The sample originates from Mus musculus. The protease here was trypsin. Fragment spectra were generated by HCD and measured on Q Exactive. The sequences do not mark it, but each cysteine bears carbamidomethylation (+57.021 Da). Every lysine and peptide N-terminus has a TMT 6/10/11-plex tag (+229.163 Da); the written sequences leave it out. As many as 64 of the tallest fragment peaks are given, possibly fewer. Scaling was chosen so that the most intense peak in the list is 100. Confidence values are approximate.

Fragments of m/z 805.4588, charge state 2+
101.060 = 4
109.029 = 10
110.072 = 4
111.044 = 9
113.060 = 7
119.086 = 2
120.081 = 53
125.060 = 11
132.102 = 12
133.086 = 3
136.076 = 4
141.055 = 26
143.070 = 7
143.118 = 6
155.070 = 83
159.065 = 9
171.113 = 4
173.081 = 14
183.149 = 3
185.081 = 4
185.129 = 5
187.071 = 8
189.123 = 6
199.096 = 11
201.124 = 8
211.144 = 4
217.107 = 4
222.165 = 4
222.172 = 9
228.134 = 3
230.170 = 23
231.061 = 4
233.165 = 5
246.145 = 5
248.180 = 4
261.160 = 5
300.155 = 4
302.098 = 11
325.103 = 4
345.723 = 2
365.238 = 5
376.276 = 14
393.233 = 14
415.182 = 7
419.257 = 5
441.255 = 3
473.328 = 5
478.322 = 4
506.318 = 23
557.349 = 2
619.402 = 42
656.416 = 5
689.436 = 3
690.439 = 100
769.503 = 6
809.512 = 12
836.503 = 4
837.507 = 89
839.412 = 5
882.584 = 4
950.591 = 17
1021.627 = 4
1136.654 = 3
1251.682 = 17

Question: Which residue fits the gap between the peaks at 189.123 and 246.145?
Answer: The gap equals 57.022 and corresponds to glycine (G), which has a residue mass of 57.021.

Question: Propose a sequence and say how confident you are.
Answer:
* YLLAFLADDLGGL (prob. 99%)

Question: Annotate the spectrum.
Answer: 132.102 y1, 189.123 y2, 246.145 y3, 393.233 b1, 506.318 b2, 619.402 b3, 690.439 b4, 837.507 b5, 950.591 b6, 1021.627 b7, 1136.654 b8, 1251.682 b9, 171.113 y2-H2O, 228.134 y3-H2O, 365.238 a1, 478.322 a2, 809.512 a5, 185.129 internal LA, 187.071 internal AD, 231.061 internal DD, 233.165 internal FL-CO, 261.160 internal FL, 300.155 internal LAD, 302.098 internal ADD, 415.182 internal LADD, 120.081 immonium F, 136.076 immonium Y, 230.170 cleaved tag